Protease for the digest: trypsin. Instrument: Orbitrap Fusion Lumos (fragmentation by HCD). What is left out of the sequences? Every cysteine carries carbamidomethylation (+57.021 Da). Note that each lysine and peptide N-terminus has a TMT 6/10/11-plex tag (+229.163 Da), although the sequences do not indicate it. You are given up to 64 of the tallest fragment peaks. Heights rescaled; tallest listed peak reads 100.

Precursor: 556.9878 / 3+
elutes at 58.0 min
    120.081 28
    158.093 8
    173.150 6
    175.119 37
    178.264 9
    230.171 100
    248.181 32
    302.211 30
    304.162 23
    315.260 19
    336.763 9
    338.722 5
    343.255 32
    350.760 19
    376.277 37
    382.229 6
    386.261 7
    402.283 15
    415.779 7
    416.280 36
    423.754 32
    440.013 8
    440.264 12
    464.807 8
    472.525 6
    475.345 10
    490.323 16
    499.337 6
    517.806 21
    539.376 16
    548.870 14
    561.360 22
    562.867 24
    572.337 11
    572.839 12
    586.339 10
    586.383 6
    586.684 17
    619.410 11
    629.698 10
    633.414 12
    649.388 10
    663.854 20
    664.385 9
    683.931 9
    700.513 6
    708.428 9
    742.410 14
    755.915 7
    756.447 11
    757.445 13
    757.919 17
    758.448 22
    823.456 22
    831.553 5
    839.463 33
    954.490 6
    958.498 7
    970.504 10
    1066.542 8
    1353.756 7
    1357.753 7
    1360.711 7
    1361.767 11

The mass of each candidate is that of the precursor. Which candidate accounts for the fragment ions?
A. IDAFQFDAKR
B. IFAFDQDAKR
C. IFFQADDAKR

Best fit: B

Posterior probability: 99%
Fragment ions:
mz,ion
120.081,Imm-F
158.093,y1-NH3
175.119,y1
230.171,cleaved tag
302.211,y3++
315.260,a1
343.255,b1
423.754,y5++
490.323,b2
561.360,b3
586.383,y3-NH3
663.854,y9++
708.428,b4
823.456,b5
1066.542,b7
Further peaks fit a co-eluting peptide: LKMPPVLEER (3+), giving y2 304.162, b2 700.513, y6 742.410, b3 831.553, y7 839.463, y8 970.504